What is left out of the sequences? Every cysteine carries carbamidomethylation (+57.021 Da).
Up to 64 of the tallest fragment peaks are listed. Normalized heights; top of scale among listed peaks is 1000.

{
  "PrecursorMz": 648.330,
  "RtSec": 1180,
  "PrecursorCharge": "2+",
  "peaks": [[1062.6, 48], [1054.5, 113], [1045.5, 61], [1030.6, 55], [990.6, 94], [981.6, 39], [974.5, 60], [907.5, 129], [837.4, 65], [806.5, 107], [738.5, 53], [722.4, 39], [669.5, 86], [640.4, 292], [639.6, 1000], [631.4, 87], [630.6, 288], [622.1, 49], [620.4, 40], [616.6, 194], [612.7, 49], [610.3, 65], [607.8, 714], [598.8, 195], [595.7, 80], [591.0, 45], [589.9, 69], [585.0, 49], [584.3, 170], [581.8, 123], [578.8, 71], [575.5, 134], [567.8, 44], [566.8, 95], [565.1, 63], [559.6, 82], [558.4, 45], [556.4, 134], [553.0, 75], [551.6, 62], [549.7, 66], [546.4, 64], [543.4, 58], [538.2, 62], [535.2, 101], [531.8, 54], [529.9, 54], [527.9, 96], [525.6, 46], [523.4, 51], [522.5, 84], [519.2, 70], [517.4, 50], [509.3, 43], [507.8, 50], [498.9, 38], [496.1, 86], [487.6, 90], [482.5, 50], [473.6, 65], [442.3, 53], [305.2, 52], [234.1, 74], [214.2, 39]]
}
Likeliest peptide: QLM[Oxidation]THINHASK (0.99)
Monoisotopic mass: 1294.6452 Da; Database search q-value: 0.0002; Order not shown by the fragments: S10-K11
Peak assignments: 639.6 (prec-H2O²⁺), 584.3 (y10²⁺), 556.4 (y5), 575.5 (b10²⁺ or y10-H2O²⁺), 907.5 (y8), 1054.5 (y9), 806.5 (y7), 527.9 (y9²⁺), 669.5 (y6), 234.1 (y2), 837.4 (b7-NH3), 610.3 (b5-NH3), 1045.5 (b9-NH3), 974.5 (b8-NH3), 442.3 (y4), 305.2 (y3), 1062.6 (b9), 214.2 (a2), 722.4 (b6-H2O)

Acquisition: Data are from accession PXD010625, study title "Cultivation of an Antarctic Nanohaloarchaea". The protein sample was treated with trypsin for digestion. Instrument: Orbitrap Fusion Lumos. The fragment scans are low resolution (about ±0.5 m/z).